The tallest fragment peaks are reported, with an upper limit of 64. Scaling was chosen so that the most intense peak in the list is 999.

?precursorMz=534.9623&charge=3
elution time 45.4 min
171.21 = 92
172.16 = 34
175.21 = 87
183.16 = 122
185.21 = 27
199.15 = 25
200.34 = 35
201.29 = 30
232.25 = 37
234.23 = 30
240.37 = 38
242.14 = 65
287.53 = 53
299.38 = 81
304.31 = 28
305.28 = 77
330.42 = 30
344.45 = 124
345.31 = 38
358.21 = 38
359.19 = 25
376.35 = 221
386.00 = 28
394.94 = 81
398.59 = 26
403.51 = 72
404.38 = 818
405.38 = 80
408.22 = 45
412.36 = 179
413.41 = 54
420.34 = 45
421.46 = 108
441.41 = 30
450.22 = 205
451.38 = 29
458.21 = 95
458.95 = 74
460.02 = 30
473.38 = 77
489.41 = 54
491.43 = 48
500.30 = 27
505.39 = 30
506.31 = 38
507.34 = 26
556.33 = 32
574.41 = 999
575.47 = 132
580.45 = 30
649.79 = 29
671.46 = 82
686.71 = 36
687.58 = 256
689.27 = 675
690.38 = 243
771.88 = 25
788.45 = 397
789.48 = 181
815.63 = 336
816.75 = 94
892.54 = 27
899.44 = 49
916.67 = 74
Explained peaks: y_1 +R 175.21 | y_2 +G 232.25 | y_5 +DGS 491.43 | y_7 +DT[-18.0106] 689.27 | y_8 +V 788.45 | y_8++ 394.94 | y_9++ +Q 458.95 | b_1 +[+304.2054]-V 404.38 | b_4 +LGI 687.58 | b_5 +Q 815.63 | b_6++ +V 458.21 | y_5-H2O 473.38 | y_4 or a_1 376.35 | y_6 or b_3 574.41 | b_1 isotope 405.38 | y_7 isotope 690.38 | y_8 isotope 789.48 | b_5 isotope 816.75
Putative peptide: [+304.2054]-VLGIQVDT[-18.0106]DGSGR
ID confidence: 0.60
Not ruled out: [+304.2054]-VLGIQVDTD[-18.0106]GSGR (0.15); [+304.2054]-VLGIQVD[-18.0106]TDGSGR (0.10)
Same sequence; the site is what is uncertain.

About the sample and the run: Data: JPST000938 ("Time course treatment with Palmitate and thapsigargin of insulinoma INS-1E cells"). The sample comes from Rattus rattus. Experimental condition: material: INS-1E insulinoma cells; strain: INS-1E. Proteolysis: trypsin. The instrument was LTQ Orbitrap Velos, and the fragmentation method was CID. Expect fragment mass errors of up to 0.5 m/z.